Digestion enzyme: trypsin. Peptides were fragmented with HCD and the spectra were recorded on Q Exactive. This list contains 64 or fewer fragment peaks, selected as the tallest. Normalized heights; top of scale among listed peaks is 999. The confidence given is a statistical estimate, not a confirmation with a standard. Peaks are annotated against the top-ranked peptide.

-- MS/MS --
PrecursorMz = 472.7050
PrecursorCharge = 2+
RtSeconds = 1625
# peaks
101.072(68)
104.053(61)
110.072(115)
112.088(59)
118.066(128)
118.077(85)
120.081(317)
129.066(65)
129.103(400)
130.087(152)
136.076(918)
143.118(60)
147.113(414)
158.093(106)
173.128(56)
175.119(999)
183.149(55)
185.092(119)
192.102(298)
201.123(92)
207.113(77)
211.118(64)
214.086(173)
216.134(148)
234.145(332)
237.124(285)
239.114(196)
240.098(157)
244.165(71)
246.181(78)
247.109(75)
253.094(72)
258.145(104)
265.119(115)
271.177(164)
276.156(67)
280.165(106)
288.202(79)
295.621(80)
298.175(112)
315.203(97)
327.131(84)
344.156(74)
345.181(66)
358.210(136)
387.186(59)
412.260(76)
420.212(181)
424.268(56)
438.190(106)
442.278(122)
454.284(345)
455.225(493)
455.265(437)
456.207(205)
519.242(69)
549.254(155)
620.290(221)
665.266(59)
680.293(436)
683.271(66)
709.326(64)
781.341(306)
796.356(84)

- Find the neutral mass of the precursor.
  From (m/z − 1.00728) × 2 we get 943.395 Da.

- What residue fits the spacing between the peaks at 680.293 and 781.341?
  The difference is 101.048, which corresponds to threonine (T), residue mass 101.048.

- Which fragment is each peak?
  immonium M 104.053
y1-H2O 129.103
y1-NH3 130.087
immonium Y 136.076
y1 147.113
a2 237.124
b2-H2O 247.109
y2-H2O 258.145
b2 265.119
y2 276.156
y3-H2O 345.181
y4 420.212
y5 549.254
y6 680.293
y7 781.341

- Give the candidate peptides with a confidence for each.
  YTMEGSEK, 0.99
Probable second peptide in the scan: HDGAGTSGITDQEK/3 at m/z 472.55, with b2 253.094, y4 519.242, y5 620.290, b8 683.271, b9 796.356